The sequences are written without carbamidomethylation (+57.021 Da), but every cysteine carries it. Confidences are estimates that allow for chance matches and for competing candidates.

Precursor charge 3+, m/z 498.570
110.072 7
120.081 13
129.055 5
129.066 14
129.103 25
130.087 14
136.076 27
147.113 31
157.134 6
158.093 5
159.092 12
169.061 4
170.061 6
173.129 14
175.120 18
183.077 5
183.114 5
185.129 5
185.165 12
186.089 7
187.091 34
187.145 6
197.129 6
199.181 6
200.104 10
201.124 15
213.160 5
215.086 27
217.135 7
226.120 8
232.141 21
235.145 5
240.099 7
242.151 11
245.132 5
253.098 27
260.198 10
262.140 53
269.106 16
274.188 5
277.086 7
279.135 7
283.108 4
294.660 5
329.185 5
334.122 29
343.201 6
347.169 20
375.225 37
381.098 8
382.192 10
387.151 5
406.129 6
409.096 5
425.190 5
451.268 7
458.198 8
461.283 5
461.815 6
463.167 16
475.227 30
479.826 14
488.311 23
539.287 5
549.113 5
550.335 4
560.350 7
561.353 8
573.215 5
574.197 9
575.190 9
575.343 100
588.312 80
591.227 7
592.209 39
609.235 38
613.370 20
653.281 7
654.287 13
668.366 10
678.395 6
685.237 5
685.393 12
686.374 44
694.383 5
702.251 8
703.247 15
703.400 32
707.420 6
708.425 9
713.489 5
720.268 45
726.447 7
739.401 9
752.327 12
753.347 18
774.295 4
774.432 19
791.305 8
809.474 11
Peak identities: 575.343 -> y5+ | 262.140 -> y2+ | 720.268 -> b5+ | 686.374 -> y6-NH3+ | 592.209 -> b4+ | 375.225 -> y3+ | 703.400 -> y6+ | 147.113 -> y1+ | 334.122 -> b2+ | 129.103 -> y1-H2O+ | 488.311 -> y4+ | 774.432 -> y7+ | 463.167 -> b3+ | 703.247 -> b5-NH3+ | 130.087 -> y1-NH3+ | 159.092 -> imm W | 685.393 -> y6-H2O+ | 574.197 -> b4-H2O+ | 702.251 -> b5-H2O+ | 791.305 -> b6+ | 406.129 -> M[+15.9949]EE internal | 343.201 -> y6-H2O++ | 329.185 -> QSL internal | 387.151 -> EEQ internal
Peptide candidates:
  WM[+15.9949]EEQAQSLIDK | secure
PTMs: oxidation on M2
Chemical formula: C64H100N16O23S
Calculated monoisotopic mass: 1492.6868 Da
Intensity explained: 41%
Protein match: U1 small nuclear ribonucleoprotein C (SNRPC, P09234)
Protein positions: 41-52
Protein's organism: Homo sapiens
Order not fixed by the main ion series: W1-M2

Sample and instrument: The sample is from Homo sapiens. Enzymatic digestion was performed using trypsin. Which fragmentation method? HCD.